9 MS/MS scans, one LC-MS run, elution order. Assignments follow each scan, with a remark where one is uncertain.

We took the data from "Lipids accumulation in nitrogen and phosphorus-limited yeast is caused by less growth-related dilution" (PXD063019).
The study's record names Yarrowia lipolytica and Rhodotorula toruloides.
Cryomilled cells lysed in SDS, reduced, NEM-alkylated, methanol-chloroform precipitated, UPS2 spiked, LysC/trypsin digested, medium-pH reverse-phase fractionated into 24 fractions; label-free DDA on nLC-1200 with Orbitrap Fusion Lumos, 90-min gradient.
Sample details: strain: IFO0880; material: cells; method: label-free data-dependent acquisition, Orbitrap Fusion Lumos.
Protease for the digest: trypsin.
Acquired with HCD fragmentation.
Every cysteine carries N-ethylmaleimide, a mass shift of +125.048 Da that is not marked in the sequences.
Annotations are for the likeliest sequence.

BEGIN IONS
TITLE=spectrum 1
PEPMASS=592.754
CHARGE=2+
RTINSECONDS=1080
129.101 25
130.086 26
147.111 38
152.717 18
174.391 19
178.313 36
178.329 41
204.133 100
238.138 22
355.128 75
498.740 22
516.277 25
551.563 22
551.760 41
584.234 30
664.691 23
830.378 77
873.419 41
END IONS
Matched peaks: none made
Sequence: none found

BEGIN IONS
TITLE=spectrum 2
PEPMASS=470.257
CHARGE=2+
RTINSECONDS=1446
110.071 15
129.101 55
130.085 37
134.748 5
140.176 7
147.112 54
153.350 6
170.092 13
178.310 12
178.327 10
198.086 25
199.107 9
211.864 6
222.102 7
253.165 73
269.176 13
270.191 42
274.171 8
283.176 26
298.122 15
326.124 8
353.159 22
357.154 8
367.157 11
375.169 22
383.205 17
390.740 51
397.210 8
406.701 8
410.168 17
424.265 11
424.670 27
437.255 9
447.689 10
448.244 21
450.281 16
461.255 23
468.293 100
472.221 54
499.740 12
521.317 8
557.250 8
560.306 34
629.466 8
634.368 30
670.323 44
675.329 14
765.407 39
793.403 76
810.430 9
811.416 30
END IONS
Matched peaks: 468.293 = b4, 793.403 = b6, 253.165 = b2-17, 129.101 = y1-18, 147.112 = y1, 472.221 = y3, 670.323 = y5, 270.191 = b2, 765.407 = a6, 130.085 = y1-17, 283.176 = b5^2, 461.255 = parent-18^2, 375.169 = y2, 450.281 = b4-18, 199.107 = internal PT, 274.171 = b5-18^2, 397.210 = b6^2
Sequence: LRPTPCK
Confidence in the match: 30%
Runners-up: other [70%]

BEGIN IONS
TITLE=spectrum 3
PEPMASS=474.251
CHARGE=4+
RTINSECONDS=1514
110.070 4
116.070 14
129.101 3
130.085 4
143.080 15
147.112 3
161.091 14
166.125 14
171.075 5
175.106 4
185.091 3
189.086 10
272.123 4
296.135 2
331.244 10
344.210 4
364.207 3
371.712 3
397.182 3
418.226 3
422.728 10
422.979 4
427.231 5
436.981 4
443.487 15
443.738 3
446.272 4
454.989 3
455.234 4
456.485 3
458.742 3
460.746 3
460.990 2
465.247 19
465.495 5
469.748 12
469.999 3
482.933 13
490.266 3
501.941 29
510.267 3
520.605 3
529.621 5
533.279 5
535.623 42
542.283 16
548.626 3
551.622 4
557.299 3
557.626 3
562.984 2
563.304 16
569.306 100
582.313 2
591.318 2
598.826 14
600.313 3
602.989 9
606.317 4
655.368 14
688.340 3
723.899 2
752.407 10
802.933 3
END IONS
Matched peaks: none made
Sequence: none found

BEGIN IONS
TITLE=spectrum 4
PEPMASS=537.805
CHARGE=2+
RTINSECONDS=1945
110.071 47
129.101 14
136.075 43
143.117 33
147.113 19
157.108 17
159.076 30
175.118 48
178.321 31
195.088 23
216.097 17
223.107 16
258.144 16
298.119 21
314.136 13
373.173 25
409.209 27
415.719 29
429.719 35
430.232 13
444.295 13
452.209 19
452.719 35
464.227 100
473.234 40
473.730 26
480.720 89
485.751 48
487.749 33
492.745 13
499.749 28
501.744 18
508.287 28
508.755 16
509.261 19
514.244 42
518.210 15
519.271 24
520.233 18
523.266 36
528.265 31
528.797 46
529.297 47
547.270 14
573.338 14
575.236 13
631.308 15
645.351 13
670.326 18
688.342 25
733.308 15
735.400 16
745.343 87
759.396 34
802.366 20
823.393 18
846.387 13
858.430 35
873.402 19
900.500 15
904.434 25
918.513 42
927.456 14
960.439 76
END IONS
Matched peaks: 175.118 = y1, 529.297 = parent-17^2, 528.797 = parent-18^2, 918.513 = y8, 157.108 = y1-18, 900.500 = b8, 573.338 = y5, 444.295 = y4
Sequence: RPFTEVVAR
Confidence in the match: 65%
Runners-up: other [35%]

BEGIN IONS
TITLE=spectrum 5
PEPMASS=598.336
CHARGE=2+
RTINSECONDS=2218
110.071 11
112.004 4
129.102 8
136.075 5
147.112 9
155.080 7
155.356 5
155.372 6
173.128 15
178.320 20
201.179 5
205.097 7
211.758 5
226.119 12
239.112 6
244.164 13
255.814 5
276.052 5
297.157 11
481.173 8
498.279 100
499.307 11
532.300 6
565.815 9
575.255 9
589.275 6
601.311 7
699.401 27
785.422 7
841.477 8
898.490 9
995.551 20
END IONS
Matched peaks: 498.279 = y11^2, 699.401 = y7, 995.551 = y11, 173.128 = a2, 226.119 = internal PGA, 297.157 = internal PGAA, 898.490 = y10, 147.112 = y1, 129.102 = y1-18, 841.477 = y9, 155.080 = internal PG
Sequence: TVPGAAPSGPLTK
Confidence in the match: 90%
Mods: none
Explained intensity: 58%
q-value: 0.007
Residues the ladder does not order: T1-V2, P7-T12

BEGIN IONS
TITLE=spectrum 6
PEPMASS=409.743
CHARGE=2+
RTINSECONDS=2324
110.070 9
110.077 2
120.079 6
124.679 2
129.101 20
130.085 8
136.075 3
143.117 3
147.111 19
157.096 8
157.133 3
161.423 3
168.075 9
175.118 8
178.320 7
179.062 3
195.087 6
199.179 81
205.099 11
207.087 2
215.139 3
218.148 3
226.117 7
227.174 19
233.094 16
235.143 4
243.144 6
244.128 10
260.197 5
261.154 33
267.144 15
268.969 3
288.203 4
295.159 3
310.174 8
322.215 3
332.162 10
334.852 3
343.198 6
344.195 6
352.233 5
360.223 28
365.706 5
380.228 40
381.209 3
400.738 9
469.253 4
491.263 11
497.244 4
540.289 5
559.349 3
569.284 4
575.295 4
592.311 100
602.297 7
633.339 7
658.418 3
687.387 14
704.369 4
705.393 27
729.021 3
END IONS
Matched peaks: 592.311 = y5, 199.179 = a2, 261.154 = y2, 360.223 = y3, 705.393 = y6, 129.101 = y1-18, 227.174 = b2, 147.111 = y1, 233.094 = internal TM, 687.387 = y6-18, 205.099 = internal TM-28, 491.263 = y4, 244.128 = y2-17, 332.162 = internal TMV, 400.738 = parent-18^2, 130.085 = y1-17, 343.198 = y3-17, 243.144 = y2-18, 344.195 = y6-18^2, 215.139 = internal LT
Sequence: LLTMVNK
Confidence in the match: 95%
Mods: none
Explained intensity: 65%
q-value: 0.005
Residues the ladder does not order: none

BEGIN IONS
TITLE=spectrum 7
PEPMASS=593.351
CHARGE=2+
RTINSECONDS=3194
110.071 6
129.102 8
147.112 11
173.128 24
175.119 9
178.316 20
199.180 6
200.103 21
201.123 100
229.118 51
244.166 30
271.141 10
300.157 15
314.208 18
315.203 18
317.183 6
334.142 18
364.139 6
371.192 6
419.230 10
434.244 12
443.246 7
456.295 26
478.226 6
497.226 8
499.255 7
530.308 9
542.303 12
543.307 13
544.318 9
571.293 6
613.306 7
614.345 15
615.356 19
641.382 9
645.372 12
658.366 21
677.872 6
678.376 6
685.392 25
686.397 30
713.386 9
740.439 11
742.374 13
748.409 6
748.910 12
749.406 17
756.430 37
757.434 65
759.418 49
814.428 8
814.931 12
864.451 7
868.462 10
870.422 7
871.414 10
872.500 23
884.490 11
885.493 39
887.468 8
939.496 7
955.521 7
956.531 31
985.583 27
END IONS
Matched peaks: 201.123 = b2, 759.418 = y9, 985.583 = y11, 173.128 = a2, 872.500 = y10, 200.103 = internal AGA, 658.366 = y8, 314.208 = b3, 175.119 = y1, 530.308 = y6
Sequence: TVLITGAGAGLGR
Confidence in the match: 90%
Mods: none
Explained intensity: 28%
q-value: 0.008
Residues the ladder does not order: T1-V2, G6-A7, G8-G12

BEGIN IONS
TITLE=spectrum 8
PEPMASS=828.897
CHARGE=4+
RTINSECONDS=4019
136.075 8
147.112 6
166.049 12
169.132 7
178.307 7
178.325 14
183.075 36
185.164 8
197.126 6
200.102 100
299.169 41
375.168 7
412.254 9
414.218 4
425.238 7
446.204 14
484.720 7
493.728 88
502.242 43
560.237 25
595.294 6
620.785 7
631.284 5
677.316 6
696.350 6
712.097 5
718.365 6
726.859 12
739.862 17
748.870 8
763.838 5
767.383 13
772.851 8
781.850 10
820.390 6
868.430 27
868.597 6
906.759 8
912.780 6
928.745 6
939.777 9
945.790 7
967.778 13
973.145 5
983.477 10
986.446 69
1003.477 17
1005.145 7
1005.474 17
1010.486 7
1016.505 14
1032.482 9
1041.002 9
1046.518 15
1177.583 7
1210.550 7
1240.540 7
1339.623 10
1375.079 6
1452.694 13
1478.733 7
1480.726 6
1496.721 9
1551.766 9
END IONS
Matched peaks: none made
Sequence: no reliable match

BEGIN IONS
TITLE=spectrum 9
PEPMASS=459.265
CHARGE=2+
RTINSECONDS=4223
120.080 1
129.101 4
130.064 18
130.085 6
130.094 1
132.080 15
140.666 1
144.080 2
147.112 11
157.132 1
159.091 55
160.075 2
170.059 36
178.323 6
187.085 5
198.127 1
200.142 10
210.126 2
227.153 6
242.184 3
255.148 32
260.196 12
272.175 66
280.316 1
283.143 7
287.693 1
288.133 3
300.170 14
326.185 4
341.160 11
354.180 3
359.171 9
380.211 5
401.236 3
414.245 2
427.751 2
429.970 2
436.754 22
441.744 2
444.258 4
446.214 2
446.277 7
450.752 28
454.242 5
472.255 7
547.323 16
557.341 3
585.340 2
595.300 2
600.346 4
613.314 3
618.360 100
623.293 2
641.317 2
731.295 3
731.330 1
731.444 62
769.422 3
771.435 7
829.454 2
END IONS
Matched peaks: 618.360 = y5, 272.175 = a2, 731.444 = y6, 159.091 = immonium W, 450.752 = parent-17^2, 547.323 = y4, 300.170 = b2, 260.196 = y2, 147.112 = y1, 341.160 = internal ATW-18, 359.171 = internal ATW, 446.277 = y3, 472.255 = b4, 130.085 = y1-17, 454.242 = b4-18, 129.101 = y1-18, 444.258 = a4, 600.346 = y5-18, 288.133 = internal TW, 242.184 = y2-18
Sequence: WLATWLK
Confidence in the match: 98%
Mods: none
Explained intensity: 66%
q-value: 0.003
Residues the ladder does not order: none